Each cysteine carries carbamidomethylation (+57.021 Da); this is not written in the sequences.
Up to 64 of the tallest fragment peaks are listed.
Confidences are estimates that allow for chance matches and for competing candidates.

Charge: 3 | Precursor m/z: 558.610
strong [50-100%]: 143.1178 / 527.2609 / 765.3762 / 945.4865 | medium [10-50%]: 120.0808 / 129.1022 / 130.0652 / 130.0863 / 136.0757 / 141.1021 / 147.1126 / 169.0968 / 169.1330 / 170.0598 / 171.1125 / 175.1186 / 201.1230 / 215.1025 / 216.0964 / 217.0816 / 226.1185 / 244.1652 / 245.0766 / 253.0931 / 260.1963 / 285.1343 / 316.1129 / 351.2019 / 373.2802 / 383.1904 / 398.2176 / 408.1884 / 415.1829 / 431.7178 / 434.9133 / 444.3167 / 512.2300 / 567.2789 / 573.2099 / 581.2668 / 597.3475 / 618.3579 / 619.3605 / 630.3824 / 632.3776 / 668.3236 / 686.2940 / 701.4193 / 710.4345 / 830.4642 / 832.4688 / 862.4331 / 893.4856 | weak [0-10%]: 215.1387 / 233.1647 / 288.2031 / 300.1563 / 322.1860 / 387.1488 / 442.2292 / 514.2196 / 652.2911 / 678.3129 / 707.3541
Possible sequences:
1. FHLEPTSPPTTDGFK	confident
Modified residues: none; Chemical formula: C77H112N18O24; Calculated monoisotopic mass: 1672.8097 Da; Explained intensity: 37%; Cleavages seen: 9 of 14; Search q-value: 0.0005; Species: Mus musculus
Ions assigned: [(765.38, "y7"), (527.26, "b4"), (285.13, "b2"), (120.08, "immonium F"), (431.72, "y8(2+)"), (129.10, "y1-H2O"), (147.11, "y1"), (398.22, "b3"), (351.20, "y3"), (130.09, "y1-NH3"), (862.43, "y8"), (668.32, "y6"), (383.19, "y7(2+)"), (567.28, "y5"), (415.18, "EPTS internal"), (707.35, "b6-H2O"), (300.16, "PTT internal")]

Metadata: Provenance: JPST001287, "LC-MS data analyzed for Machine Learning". The sample was taken from Mus musculus. The protease used was trypsin. The instrument used was Q Exactive.